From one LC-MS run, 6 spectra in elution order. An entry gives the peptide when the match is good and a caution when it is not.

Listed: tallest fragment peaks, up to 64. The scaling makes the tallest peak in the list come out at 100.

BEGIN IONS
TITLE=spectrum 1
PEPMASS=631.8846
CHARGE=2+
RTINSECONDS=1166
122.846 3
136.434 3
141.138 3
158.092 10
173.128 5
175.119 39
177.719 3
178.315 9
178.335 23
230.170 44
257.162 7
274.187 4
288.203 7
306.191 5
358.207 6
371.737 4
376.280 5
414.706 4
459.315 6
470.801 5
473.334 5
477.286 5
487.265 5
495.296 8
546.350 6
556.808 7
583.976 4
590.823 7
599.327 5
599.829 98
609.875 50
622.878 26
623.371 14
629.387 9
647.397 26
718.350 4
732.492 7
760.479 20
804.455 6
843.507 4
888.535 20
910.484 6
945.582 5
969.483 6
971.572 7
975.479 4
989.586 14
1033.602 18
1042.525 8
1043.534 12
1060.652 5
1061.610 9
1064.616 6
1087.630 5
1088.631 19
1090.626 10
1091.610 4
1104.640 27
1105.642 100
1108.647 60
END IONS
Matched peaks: 230.17 is tag ion; 175.12 is y1+; 622.88 is precursor-H2O++; 647.40 is b4+; 888.54 is b6+; 760.48 is b5+; 623.37 is precursor-NH3++; 989.59 is b7+; 158.09 is y1-NH3+; 629.39 is b4-H2O+; 495.30 is b7++; 257.16 is y2-NH3+; 971.57 is b7-H2O+; 459.32 is b2+; 546.35 is b3+; 804.46 is y7+; 358.21 is y3-NH3+; 371.74 is b5-H2O++; 274.19 is y2+
Top candidate: (tmt)-KTSTLQTVR
Conf.: 70%
Other candidates: K(tmt)TSTLQTVR (15%)
The site of the modification is ambiguous.

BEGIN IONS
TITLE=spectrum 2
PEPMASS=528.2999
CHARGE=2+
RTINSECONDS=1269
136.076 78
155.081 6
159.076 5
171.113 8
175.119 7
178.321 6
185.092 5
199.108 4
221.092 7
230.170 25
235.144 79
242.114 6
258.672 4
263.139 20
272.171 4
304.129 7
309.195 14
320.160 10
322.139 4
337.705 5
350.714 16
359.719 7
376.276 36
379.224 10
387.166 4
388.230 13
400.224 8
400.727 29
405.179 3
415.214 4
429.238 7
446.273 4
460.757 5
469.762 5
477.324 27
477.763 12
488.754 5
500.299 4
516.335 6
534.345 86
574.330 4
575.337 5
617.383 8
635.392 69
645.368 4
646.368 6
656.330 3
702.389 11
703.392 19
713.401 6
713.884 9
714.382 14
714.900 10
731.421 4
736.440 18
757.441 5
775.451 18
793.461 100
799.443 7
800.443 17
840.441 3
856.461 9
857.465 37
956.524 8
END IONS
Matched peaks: 793.46 is y6+; 534.35 is y3+; 235.14 is a2+; 136.08 is imm. Y; 635.39 is y4+; 376.28 is y1+; 477.32 is y2+; 230.17 is tag ion; 263.14 is b2+; 736.44 is y5+; 775.45 is y6-H2O+; 309.20 is y4-H2O++; 388.23 is y6-H2O++; 320.16 is b3+; 617.38 is y4-H2O+; 956.52 is y7+; 221.09 is YG internal; 304.13 is YGT-H2O internal; 359.72 is y5-H2O++; 516.34 is y3-H2O+; 159.08 is GT internal; 469.76 is y7-H2O++; 322.14 is YGT internal
Top candidate: VYGTTGTK(tmt)
Conf.: 99%
Modified residues: a TMT 6/10/11-plex tag on K8
Calculated mass: 1054.5862 Da
Mass error: -0.9 ppm
Cleavages seen: 7 of 7
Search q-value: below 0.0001
Order not fixed by the main ion series: none

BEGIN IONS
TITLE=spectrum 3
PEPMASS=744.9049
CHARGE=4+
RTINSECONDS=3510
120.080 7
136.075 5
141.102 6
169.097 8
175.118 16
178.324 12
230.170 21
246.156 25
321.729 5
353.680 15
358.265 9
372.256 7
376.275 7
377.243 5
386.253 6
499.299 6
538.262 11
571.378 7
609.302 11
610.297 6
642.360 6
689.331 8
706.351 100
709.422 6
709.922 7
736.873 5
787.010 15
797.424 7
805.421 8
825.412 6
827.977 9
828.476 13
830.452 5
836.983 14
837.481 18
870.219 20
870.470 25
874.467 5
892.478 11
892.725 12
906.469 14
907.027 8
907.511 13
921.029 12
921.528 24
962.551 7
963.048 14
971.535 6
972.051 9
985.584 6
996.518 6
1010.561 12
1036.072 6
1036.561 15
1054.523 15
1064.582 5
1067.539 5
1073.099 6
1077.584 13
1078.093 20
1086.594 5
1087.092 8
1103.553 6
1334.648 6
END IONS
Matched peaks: 706.35 is y6+; 921.53 is b15++ M+1; 230.17 is tag ion; 1078.09 is b18-NH3++; 837.48 is b13++ M+1; 175.12 is y1+; 353.68 is y6++; 836.98 is b13++; 963.05 is b16-H2O++ M+1; 906.47 is y8+; 1077.58 is b18-H2O++; 828.48 is b13-NH3++; 921.03 is b15++; 538.26 is y4+; 609.30 is y5+; 827.98 is b13-H2O++; 358.27 is b1+; 169.10 is PA internal; 1087.09 is b18++ M+1; 805.42 is y7+; 689.33 is y6-NH3+; 962.55 is b16-H2O++; 709.92 is b10++ M+1; 120.08 is imm. F; 571.38 is b3+; 709.42 is b10++; 985.58 is b7+; 996.52 is y18++; 141.10 is PA-CO internal; 386.25 is b5++; 1036.07 is b17++; 1103.55 is y20++; 377.24 is b5-H2O++; 1086.59 is b18++; 136.08 is imm. Y
Top candidate: (tmt)-KVNVTVDYIRPASPATETVPAFSER
Conf.: 60%
Other candidates: K(tmt)VNVTVDYIRPASPATETVPAFSER (40%)
The site of the modification is ambiguous.

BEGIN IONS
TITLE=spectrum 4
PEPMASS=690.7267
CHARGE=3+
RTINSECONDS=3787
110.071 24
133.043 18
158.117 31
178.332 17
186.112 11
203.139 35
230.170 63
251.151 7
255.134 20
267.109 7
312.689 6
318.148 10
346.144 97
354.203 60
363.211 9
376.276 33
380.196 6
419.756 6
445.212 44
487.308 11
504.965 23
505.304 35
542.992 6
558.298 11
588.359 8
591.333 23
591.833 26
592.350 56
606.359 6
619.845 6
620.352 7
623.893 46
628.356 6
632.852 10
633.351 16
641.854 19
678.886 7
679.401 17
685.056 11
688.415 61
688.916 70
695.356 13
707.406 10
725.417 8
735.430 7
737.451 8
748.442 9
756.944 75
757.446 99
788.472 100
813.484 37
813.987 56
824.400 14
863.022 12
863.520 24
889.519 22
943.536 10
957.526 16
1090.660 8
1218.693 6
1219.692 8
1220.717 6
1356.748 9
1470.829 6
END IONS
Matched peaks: 788.47 is y5+; 230.17 is tag ion; 592.35 is y3+; 376.28 is y1+; 591.83 is b7++ M+1; 110.07 is imm. H; 591.33 is b7++; 889.52 is y6+; 641.85 is b8++; 133.04 is imm. C(cam); 487.31 is y2-H2O+; 685.06 is precursor-NH3+++; 632.85 is b8-H2O++; 380.20 is LHE internal
Top candidate: (tmt)-LC(cam)VLHEK(lac)TPVSEK(tmt)
Conf.: 35%

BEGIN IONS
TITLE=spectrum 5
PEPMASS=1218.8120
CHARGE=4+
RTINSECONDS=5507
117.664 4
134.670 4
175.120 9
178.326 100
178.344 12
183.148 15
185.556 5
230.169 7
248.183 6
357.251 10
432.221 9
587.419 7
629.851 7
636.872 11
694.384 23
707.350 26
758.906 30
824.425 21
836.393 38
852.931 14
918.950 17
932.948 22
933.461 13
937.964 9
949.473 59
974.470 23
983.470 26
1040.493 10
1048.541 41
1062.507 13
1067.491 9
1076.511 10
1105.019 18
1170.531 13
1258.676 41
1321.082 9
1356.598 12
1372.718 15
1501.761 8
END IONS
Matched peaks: 949.47 is y7+; 1258.68 is y10+; 1048.54 is y8+; 836.39 is y6+; 758.91 is b10++; 983.47 is b14++; 707.35 is y5+; 974.47 is b14-H2O++; 694.38 is b9++; 932.95 is b13++; 824.43 is b11++; 1105.02 is b16++; 1372.72 is y11+; 852.93 is b12++; 1170.53 is b17++; 1356.60 is b21++; 636.87 is b8++; 1076.51 is b15++; 175.12 is y1+; 1321.08 is b20++; 432.22 is y3+; 1067.49 is b15-H2O++; 1501.76 is y12+; 587.42 is b1+; 230.17 is tag ion; 629.85 is y10++
Top candidate: (tmt)-K(tmt)INAGSQDDEMGC(cam)TWGMGEDAVEDDAEENPIVLEFQQER isolated at M+1
Conf.: 99%
Modified residues: a TMT 6/10/11-plex tag on the N-terminus, a TMT 6/10/11-plex tag on K1 and carbamidomethylation on C13
Calculated mass: 4870.2050 Da
Cleavages seen: 22 of 38
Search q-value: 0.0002
Order not fixed by the main ion series: I2-D8, G18-D20, V22-E27, P30-I31, F35-Q36, Q37-E38

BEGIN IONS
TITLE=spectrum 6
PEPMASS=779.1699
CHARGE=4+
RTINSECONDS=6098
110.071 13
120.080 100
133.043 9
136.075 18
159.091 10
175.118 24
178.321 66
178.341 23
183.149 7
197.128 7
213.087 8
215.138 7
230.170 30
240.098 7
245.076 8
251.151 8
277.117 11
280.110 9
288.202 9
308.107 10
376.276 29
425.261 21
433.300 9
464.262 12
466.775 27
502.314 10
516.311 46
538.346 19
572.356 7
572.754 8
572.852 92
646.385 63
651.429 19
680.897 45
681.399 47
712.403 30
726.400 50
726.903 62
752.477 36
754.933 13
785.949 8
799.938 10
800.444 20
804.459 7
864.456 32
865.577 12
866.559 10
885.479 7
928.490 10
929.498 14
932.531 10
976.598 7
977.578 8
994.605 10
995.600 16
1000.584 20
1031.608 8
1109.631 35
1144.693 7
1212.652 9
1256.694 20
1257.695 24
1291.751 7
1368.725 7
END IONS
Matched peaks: 120.08 is imm. F; 572.85 is b6++; 646.39 is b7++; 726.90 is b8++ M+1; 726.40 is b8++; 516.31 is b5++; 752.48 is y6+; 1109.63 is y9+; 864.46 is b10++; 230.17 is tag ion; 466.78 is b4++; 1257.70 is y10+ M+1; 175.12 is y1+; 425.26 is y3+; 1256.69 is y10+; 800.44 is b9++ M+1; 538.35 is y4+; 651.43 is y5+; 995.60 is y8+ M+1; 110.07 is imm. H; 277.12 is FE internal; 994.61 is y8+; 799.94 is b9++; 928.49 is b11++; 308.11 is FC(cam) internal; 133.04 is imm. C(cam); 288.20 is y2+; 280.11 is FC(cam)-CO internal; 251.15 is LH internal; 977.58 is y8-NH3+; 1031.61 is b5+; 245.08 is DE internal; 976.60 is y8-H2O+; 197.13 is LT-H2O internal; 1291.75 is b7+; 215.14 is LT internal; 1144.69 is b6+
Top candidate: (tmt)-K(tmt)DTEVLFC(cam)FEQFDELTLLHLR isolated at M+2
Conf.: 99%
Modified residues: a TMT 6/10/11-plex tag on the N-terminus, a TMT 6/10/11-plex tag on K1 and carbamidomethylation on C8
Calculated mass: 3110.6516 Da
Cleavages seen: 16 of 20
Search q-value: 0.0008
Order not fixed by the main ion series: K1-E4, E14-L15

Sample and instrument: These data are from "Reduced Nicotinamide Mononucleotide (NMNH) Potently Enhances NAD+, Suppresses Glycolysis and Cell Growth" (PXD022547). Sample organism: Homo sapiens. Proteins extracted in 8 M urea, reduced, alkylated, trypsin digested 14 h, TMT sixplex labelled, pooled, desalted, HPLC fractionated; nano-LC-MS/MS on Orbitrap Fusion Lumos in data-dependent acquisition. Proteins were proteolysed with trypsin. The instrument in this experiment was Orbitrap Fusion Lumos; ions were fragmented by HCD.